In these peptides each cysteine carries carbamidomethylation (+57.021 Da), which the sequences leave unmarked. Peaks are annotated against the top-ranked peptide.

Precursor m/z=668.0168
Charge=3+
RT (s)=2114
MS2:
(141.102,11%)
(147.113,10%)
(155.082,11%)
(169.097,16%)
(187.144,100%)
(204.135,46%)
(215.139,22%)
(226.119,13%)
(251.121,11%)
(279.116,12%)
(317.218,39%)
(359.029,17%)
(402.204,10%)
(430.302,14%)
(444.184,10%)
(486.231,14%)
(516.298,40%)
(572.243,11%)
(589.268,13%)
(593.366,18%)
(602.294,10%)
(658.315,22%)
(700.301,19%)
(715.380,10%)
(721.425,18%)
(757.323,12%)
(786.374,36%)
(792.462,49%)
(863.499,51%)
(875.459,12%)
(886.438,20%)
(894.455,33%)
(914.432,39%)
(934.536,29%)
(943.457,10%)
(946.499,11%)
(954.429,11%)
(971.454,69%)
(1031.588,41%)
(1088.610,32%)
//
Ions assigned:
147.11	y1 +K
204.14	y2 +G
317.22	y3 +I
430.30	y4 +I
593.37	y5 +Y
721.43	y6 +Q
792.46	y7 +A
863.50	y8 +A
934.54	y9 +A
1031.59	y10 +P
516.30	y10++
1088.61	y11 +G
894.46	y17++
215.14	b2 +TI
658.32	b6
786.37	b7 +Q
914.43	b8 +Q
971.45	b9 +G
486.23	b9++
954.43	b9-NH3
187.14	a2
886.44	a8
943.46	a9
141.10	int. PA-CO
155.08	int. GP
169.10	int. PA
226.12	int. GPA
444.18	int. GRDD
602.29	int. PAAAQY
Interpretation: TIGRDDQQGPAAAQYIIGK 0.99
Mods: none | Molecular formula: C86H140N26O29 | Calculated mass: 2001.0280 Da | Precursor mass error: +0.3 ppm | Explained intensity: 86% | Stretches of unproven order: T1-I2, G3-D6

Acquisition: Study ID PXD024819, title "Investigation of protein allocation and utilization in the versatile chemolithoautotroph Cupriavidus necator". Source organism: Cupriavidus necator H16. Sample conditions: strain: H16 (DSM 428); genome: GCA_000009285.2; material: whole cells; setting: chemostat steady state; medium: minimal medium, ammonium limitation (fructose carbon source); dilution rate: 0.20 per hour. Protein cleavage by trypsin. MS2 spectra: HCD, acquired on Q Exactive HF.